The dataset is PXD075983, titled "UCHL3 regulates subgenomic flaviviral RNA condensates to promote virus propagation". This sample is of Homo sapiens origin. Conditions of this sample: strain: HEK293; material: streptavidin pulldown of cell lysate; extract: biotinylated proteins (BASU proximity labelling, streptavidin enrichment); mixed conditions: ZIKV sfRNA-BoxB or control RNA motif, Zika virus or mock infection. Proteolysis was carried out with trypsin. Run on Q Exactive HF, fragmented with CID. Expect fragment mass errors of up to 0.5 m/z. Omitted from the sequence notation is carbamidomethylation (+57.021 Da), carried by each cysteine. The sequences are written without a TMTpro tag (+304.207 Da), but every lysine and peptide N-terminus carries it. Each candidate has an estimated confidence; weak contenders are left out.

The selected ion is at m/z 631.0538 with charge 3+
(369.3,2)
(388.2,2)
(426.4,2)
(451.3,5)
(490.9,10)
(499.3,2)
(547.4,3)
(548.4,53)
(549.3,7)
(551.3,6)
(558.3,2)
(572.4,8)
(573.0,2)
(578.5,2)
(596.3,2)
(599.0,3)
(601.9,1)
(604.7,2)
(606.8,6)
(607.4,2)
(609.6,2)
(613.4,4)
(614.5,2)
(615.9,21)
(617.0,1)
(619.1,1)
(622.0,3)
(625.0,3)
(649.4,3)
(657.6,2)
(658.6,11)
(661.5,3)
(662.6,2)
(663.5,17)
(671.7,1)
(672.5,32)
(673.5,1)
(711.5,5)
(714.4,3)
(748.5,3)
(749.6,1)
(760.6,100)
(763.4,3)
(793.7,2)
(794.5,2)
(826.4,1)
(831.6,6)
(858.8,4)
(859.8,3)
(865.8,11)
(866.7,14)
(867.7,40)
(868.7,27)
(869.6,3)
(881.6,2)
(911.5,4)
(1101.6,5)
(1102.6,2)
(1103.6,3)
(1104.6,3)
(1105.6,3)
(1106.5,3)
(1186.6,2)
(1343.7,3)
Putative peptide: KNEYSIPK
Est. probability: 99%
Close rivals: -
PTMs: only the fixed ones
Chemical formula: C68[13C]21H146N14[15N]6O23
Intensity explained: 35%
Bond coverage: 6 of 7
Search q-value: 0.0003
Source protein: Serine/threonine-protein kinase PLK1 (PLK1, P53350)
Protein's organism: Homo sapiens
Order not fixed by the main ion series: N2-E3
Matched peaks:
m/z 451.3: y1
m/z 548.4: y2
m/z 661.5: y3
m/z 748.5: y4
m/z 911.5: y5
m/z 369.3: b1^2+
m/z 490.9: b3^2+
m/z 572.4: b4^2+
m/z 615.9: b5^2+
m/z 1343.7: b6
m/z 672.5: b6^2+
m/z 663.5: b6-H2O^2+
m/z 549.3: y2 M+1
m/z 749.6: y4 M+1